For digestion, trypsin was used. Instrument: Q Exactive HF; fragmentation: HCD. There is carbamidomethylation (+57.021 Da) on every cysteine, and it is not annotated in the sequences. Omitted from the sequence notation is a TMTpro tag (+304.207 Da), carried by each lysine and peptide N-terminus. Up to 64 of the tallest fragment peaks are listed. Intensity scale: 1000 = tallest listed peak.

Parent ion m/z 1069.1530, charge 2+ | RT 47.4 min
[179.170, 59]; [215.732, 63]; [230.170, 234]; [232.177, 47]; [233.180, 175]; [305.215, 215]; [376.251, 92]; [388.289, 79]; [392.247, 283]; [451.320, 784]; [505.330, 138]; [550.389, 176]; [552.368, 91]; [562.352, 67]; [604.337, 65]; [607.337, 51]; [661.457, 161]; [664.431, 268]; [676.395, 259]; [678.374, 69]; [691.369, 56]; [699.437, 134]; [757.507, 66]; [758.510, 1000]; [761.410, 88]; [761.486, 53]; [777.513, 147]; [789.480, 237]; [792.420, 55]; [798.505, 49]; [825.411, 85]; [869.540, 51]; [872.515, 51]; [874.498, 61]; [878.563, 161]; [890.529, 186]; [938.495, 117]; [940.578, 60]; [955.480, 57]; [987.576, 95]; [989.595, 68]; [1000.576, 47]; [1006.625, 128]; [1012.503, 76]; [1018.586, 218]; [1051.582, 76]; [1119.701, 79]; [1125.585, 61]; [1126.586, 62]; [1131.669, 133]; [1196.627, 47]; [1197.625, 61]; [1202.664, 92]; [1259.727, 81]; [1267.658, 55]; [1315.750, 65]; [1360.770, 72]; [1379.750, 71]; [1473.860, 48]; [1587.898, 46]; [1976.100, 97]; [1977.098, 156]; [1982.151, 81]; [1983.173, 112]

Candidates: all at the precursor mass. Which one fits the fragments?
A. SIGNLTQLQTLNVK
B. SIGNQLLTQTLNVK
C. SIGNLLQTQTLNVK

The answer is SIGNLTQLQTLNVK, option A. How many b and y ions does each candidate match? 19 for A, 15 for B and 16 for C.

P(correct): 0.90
Peak annotations: [(451.320, "y1"), (392.247, "b1"), (664.431, "y3"), (676.395, "b4"), (789.480, "b5"), (1018.586, "b7"), (305.215, "cleaved tag"), (890.529, "b6"), (550.389, "y2"), (878.563, "y5"), (777.513, "y4"), (505.330, "b2"), (1131.669, "b8"), (1006.625, "y6"), (1259.727, "b9"), (1119.701, "y7"), (1360.770, "b10"), (989.595, "y6-NH3"), (562.352, "b3"), (761.486, "a5"), (872.515, "b6-H2O"), (1473.860, "b11"), (1000.576, "b7-H2O"), (1587.898, "b12")]